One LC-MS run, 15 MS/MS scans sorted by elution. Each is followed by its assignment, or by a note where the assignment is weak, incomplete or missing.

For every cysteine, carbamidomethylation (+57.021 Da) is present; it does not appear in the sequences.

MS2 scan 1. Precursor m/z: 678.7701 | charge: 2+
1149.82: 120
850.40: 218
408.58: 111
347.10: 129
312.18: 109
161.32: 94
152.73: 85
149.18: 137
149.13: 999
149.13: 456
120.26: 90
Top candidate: CDACGMNVHHR
Confidence: 0.90
Intensity explained: 18%
Bonds covered: 3 of 10
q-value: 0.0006
Source protein: Protein kinase C theta type (PRKCQ, Q04759)
Position in protein: 262-272
Species: Homo sapiens
Residues the ladder does not order: C1-A3, G5-H9, H10-R11
Ion assignments: y2 = 312.18; b3 = 347.10; y7 = 850.40

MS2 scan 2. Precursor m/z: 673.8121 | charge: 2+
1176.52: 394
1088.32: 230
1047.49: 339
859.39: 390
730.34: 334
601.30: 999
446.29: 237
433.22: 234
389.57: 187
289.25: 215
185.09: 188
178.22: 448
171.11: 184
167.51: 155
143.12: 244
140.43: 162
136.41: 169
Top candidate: VAESTEEPAGSNR
Confidence: 0.99
Intensity explained: 61%
Bonds covered: 6 of 12
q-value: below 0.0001
Source protein: Homocysteine-responsive endoplasmic reticulum-resident ubiquitin-like domain member 1 protein (HERPUD1, Q15011)
Position in protein: 101-113
Species: Homo sapiens
Residues the ladder does not order: V1-A2, S4-T5, P8-A9, G10-R13
Ion assignments: a2 = 143.12; b2 = 171.11; y4 = 433.22; y6 = 601.30; y7 = 730.34; y8 = 859.39; y10 = 1047.49; y11 = 1176.52

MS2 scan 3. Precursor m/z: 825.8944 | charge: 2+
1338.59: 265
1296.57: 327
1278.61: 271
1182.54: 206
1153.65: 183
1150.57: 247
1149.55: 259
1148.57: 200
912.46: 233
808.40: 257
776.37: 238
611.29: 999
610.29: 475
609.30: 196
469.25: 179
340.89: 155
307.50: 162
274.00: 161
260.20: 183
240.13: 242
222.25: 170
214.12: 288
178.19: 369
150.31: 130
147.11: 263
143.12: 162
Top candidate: VNVCEHCLVANHAK
Confidence: 0.99
Intensity explained: 29%
Bonds covered: 7 of 13
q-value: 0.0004
Source protein: Zinc finger protein-like 1 (ZFPL1, O95159)
Position in protein: 21-34
Species: Homo sapiens
Residues the ladder does not order: C4-H6, C7-A10, H12-A13
Ion assignments: y1 = 147.11; b2 = 214.12; y4 = 469.25; y13^2 = 776.37; y8 = 912.46; b10 = 1182.54; b11 = 1296.57; y11 = 1338.59

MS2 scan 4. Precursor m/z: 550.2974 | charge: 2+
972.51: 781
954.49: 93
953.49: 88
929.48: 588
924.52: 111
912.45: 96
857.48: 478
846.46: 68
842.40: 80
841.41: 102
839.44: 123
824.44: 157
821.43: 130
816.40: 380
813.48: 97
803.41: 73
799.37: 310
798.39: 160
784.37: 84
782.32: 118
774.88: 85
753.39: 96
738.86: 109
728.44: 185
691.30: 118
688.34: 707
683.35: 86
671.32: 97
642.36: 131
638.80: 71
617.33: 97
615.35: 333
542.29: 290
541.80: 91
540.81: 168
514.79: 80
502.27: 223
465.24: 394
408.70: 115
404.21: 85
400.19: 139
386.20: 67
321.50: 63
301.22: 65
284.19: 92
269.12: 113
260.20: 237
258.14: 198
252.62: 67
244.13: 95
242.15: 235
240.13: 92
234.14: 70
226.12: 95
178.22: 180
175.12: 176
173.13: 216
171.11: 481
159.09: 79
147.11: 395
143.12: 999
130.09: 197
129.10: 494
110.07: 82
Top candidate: AVIQHFQEK
Confidence: 0.99
Intensity explained: 53%
Bonds covered: 7 of 8
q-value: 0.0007
Source protein: Amyloid-beta precursor protein (APP, P05067)
Position in protein: 430-438
Species: Homo sapiens
Residues the ladder does not order: H5-F6
Ion assignments: H immonium = 110.07; y1-18 = 129.10; y1-17 = 130.09; a2 = 143.12; y1 = 147.11; b2 = 171.11; int. IQ = 242.15; y2-18 = 258.14; b3 = 284.19; y3-18 = 386.20; y6-17^2 = 400.19; y3 = 404.21; y6^2 = 408.70; y7^2 = 465.24; y8^2 = 514.79; y5-17 = 671.32; y5 = 688.34; y6-18 = 798.39; y6-17 = 799.37; y6 = 816.40; b7 = 824.44; y7-17 = 912.45; y7 = 929.48; b8 = 953.49

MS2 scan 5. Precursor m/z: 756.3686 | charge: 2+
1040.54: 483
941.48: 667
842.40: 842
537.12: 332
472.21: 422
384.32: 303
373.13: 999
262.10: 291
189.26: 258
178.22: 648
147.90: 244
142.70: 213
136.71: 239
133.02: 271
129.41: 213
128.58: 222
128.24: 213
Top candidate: DEQVVVSHDENLK
Confidence: 0.90
Intensity explained: 50%
Bonds covered: 4 of 12
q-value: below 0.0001
Source protein: Lysophospholipase D GDPD1 (GDPD1, Q8N9F7)
Position in protein: 80-92
Species: Homo sapiens
Residues the ladder does not order: D1-Q3, S7-K13
Ion assignments: b3 = 373.13; b4 = 472.21; y7 = 842.40; y8 = 941.48; y9 = 1040.54

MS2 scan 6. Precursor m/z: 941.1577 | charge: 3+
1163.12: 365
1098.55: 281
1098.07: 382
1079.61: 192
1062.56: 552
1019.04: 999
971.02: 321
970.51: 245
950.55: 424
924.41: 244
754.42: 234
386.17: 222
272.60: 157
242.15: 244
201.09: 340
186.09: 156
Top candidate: AEGQLQASPPGAAEGHLEKPVPEPQRK
Confidence: 0.90
Intensity explained: 71%
Bonds covered: 8 of 26
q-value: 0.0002
Source protein: Isoform 2 of NADH dehydrogenase [ubiquinone] flavoprotein 3, mitochondrial (NDUFV3, P56181-2)
Position in protein: 318-344
Species: Homo sapiens
Residues the ladder does not order: A1-E2, G3-Q4, L5-Q6, P10-K19, P20-V21, P22-K27
Ion assignments: int. GQ = 186.09; b2 = 201.09; int. QL = 242.15; b4 = 386.17; y6 = 754.42; y8 = 950.55; y18^2 = 970.51; y19^2 = 1019.04; y20^2 = 1062.56; y21^2 = 1098.07

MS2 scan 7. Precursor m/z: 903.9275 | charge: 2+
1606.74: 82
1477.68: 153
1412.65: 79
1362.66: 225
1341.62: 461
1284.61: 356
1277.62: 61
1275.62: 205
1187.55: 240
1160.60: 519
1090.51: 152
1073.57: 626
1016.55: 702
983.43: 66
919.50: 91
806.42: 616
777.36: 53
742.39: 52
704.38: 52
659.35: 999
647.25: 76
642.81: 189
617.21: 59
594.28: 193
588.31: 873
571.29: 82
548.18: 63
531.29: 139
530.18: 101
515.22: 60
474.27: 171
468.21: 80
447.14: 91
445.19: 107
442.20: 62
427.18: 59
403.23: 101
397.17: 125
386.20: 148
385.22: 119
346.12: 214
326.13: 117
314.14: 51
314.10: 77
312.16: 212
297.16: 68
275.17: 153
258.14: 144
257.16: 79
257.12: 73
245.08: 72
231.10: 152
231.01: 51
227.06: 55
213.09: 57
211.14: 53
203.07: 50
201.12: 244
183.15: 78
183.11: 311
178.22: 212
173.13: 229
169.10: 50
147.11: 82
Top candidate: VTEDSDSGPLFAGGAQQK
Confidence: 0.99
Intensity explained: 74%
Bonds covered: 16 of 17
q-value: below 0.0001
Source protein: Retinal-specific phospholipid-transporting ATPase ABCA4 (ABCA4, P78363)
Position in protein: 1276-1293
Species: Homo sapiens
Residues the ladder does not order: V1-T2
Ion assignments: y1 = 147.11; a2 = 173.13; b2-18 = 183.11; int. PL-28 = 183.15; b2 = 201.12; int. DS = 203.07; int. PL = 211.14; int. TE-18 = 213.09; int. ED-18 = 227.06; int. TE = 231.10; int. ED = 245.08; int. QQ = 257.12; y2-18 = 257.16; y2-17 = 258.14; y2 = 275.17; b3-18 = 312.16; int. GGAQ = 314.14; int. TED = 346.12; y3-18 = 385.22; y3-17 = 386.20; y3 = 403.23; b4-18 = 427.18; b4 = 445.19; int. EDSD = 447.14; y4 = 474.27; y5 = 531.29; y6-17 = 571.29; y6 = 588.31; b6 = 647.25; y7 = 659.35; y8 = 806.42; y9 = 919.50; b10-18 = 983.43; y10 = 1016.55; y11 = 1073.57; y12 = 1160.60; y13 = 1275.62; y14 = 1362.66; y15 = 1477.68; y16 = 1606.74

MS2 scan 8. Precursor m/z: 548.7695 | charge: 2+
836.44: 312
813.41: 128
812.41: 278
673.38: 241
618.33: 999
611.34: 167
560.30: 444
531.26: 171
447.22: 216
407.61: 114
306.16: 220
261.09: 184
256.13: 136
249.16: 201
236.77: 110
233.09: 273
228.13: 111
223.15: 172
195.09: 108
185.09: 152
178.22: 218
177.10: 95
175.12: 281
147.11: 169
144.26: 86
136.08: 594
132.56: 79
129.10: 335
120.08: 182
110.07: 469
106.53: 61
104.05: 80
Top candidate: EMYIINEGK
Confidence: 0.99
Intensity explained: 39%
Bonds covered: 5 of 8
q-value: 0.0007
Source protein: Cyclic nucleotide-gated channel alpha-3 (CNGA3, Q16281)
Position in protein: 518-526
Species: Homo sapiens
Residues the ladder does not order: E1-M2, N6-G8
Ion assignments: M immonium = 104.05; y1-18 = 129.10; Y immonium = 136.08; y1 = 147.11; a2 = 233.09; b2 = 261.09; y4 = 447.22; y5 = 560.30; y6 = 673.38; y7 = 836.44

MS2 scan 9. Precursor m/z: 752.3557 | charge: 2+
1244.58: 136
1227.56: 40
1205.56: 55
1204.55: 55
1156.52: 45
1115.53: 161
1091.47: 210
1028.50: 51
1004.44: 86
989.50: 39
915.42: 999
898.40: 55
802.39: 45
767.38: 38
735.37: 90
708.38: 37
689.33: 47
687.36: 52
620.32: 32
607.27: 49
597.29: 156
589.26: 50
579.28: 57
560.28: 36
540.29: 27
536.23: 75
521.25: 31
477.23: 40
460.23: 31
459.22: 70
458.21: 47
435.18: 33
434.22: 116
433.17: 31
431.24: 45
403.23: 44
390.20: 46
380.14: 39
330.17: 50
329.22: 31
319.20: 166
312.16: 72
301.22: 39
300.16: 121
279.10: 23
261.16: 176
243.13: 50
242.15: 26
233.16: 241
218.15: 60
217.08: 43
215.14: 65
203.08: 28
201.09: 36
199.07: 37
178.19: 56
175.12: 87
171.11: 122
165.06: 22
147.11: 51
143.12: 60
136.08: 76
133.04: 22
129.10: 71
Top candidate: VAELSSDDFHLDR
Confidence: 0.99
Intensity explained: 18%
Bonds covered: 9 of 12
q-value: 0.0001
Source protein: Golgi apparatus protein 1 (GLG1, Q92896)
Position in protein: 298-310
Species: Homo sapiens
Residues the ladder does not order: V1-A2, S6-D7, L11-D12
Ion assignments: a2 = 143.12; b2 = 171.11; y1 = 175.12; b3 = 300.16; y3 = 403.23; y4 = 540.29; y5 = 687.36; y6 = 802.39; y8 = 1004.44; y9 = 1091.47; y10 = 1204.55

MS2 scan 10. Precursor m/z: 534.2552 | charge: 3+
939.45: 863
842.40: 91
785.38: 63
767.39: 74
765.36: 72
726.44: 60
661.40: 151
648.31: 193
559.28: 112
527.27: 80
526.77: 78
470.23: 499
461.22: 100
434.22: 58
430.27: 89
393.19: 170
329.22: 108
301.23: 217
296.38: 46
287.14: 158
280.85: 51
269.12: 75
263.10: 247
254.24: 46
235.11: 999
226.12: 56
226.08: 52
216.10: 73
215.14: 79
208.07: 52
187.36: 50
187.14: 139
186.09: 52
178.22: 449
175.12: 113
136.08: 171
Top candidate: DFANTIPGHGGIMDR
Confidence: 0.99
Intensity explained: 67%
Bonds covered: 7 of 14
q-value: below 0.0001
Residues the ladder does not order: D1-F2, A3-T5, G10-D14
Ion assignments: y1 = 175.12; int. AN = 186.09; int. TI-28 = 187.14; int. TI = 215.14; int. NT = 216.10; a2 = 235.11; b2 = 263.10; int. ANT = 287.14; y7^2 = 393.19; y9-18^2 = 461.22; y9^2 = 470.23; y10^2 = 526.77; y10^2 13C = 527.27; y6 = 648.31; y7 = 785.38; y8 = 842.40; y9 = 939.45

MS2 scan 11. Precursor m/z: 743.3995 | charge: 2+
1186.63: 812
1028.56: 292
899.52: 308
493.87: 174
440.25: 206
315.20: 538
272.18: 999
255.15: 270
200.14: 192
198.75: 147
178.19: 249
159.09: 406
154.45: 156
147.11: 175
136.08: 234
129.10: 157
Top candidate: WLSAEIEDVKPAK
Confidence: 0.90
Intensity explained: 69%
Bonds covered: 5 of 12
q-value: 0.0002
Source protein: NADH dehydrogenase [ubiquinone] 1 alpha subcomplex subunit 9, mitochondrial (NDUFA9, Q16795)
Position in protein: 361-373
Species: Homo sapiens
Residues the ladder does not order: W1-L2, S3-A4, I6-K10, P11-A12
Ion assignments: y1-18 = 129.10; y1 = 147.11; W immonium = 159.09; a2 = 272.18; y3 = 315.20; y8 = 899.52; y9 = 1028.56; y11 = 1186.63

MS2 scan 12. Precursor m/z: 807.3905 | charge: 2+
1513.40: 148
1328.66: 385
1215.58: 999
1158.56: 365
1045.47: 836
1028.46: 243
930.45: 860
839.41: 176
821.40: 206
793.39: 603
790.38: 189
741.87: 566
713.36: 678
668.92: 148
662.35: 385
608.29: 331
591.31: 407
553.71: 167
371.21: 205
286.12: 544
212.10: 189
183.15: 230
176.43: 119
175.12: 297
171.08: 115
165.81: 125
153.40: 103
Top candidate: MGPLGLDHMASSIER
Confidence: 0.99
Intensity explained: 80%
Bonds covered: 11 of 14
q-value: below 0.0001
Source protein: Heterogeneous nuclear ribonucleoprotein M (HNRNPM, P52272)
Position in protein: 457-471
Species: Homo sapiens
Residues the ladder does not order: S11-E14
Ion assignments: y1 = 175.12; b3 = 286.12; y5 = 591.31; y11^2 = 608.29; y6 = 662.35; y13^2 = 713.36; y14^2 = 741.87; y7 = 793.39; b8 = 821.40; y8 = 930.45; y9-17 = 1028.46; y9 = 1045.47; y10 = 1158.56; y11 = 1215.58; y12 = 1328.66

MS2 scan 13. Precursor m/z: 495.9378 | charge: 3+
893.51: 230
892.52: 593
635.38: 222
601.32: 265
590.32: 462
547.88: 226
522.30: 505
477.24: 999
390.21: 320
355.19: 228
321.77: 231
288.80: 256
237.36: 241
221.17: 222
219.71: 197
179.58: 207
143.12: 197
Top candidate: GLLQQIGDALSSQR
Confidence: 0.60
Ion assignments: a2 = 143.12; y3 = 390.21; y4 = 477.24; b5-18 = 522.30; y5 = 590.32; b6-18 = 635.38

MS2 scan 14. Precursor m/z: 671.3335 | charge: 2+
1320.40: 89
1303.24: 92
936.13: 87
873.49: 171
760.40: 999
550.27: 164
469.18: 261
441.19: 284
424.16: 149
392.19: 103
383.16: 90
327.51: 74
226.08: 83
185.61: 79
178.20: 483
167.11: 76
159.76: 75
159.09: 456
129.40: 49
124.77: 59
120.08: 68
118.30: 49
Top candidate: (-17.03)-QNGWLPISAMNK
Confidence: 0.90
Intensity explained: 62%
Bonds covered: 5 of 11
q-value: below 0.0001
Source protein: NADH dehydrogenase [ubiquinone] flavoprotein 2, mitochondrial (NDUFV2, P19404)
Position in protein: 89-100
Species: Homo sapiens
Residues the ladder does not order: Q1-N2, G3-W4, P6-I7, S8-A9, M10-K12
Ion assignments: W immonium = 159.09; b2 = 226.08; y3 = 392.19; a4 = 441.19; b4 = 469.18; y5 = 550.27; y7 = 760.40; y8 = 873.49

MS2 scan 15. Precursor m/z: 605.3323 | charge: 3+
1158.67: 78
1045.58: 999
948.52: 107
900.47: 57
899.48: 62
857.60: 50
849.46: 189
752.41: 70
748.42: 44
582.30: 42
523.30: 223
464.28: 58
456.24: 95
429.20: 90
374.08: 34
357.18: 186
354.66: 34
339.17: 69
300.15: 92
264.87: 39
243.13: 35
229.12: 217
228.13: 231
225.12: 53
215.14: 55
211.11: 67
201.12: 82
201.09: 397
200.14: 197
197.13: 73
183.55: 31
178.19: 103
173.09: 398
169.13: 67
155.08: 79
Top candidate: AEVEINIPVTFHGLFK
Confidence: 0.99
Intensity explained: 88%
Bonds covered: 9 of 15
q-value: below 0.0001
Source protein: Retinoid isomerohydrolase (RPE65, Q16518)
Position in protein: 516-531
Species: Homo sapiens
Residues the ladder does not order: A1-E2, I5-N6, F11-H12, G13-K16
Ion assignments: int. PV-28 = 169.13; a2 = 173.09; int. PV = 197.13; int. IN-28 = 200.14; b2 = 201.09; int. VT = 201.12; int. EV-18 = 211.11; int. EI-28 = 215.14; int. EI-18 = 225.12; int. IN = 228.13; int. EV = 229.12; int. EI = 243.13; b3 = 300.15; int. EIN-18 = 339.17; int. EIN = 357.18; b4 = 429.20; int. VEIN = 456.24; y4 = 464.28; y9^2 = 523.30; int. PVTFH = 582.30; y6 = 748.42; y7 = 849.46; y8 = 948.52; y9 = 1045.58; y10 = 1158.67

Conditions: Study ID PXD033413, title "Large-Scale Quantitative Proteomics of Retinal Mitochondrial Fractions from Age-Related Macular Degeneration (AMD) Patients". Taxon: Homo sapiens. The sample: material: retinal pigment epithelium, organelle-enriched fraction; clinical group: early AMD (Minnesota Grading System stage 2). The protease used was trypsin. Spectrometer: Orbitrap Fusion Lumos.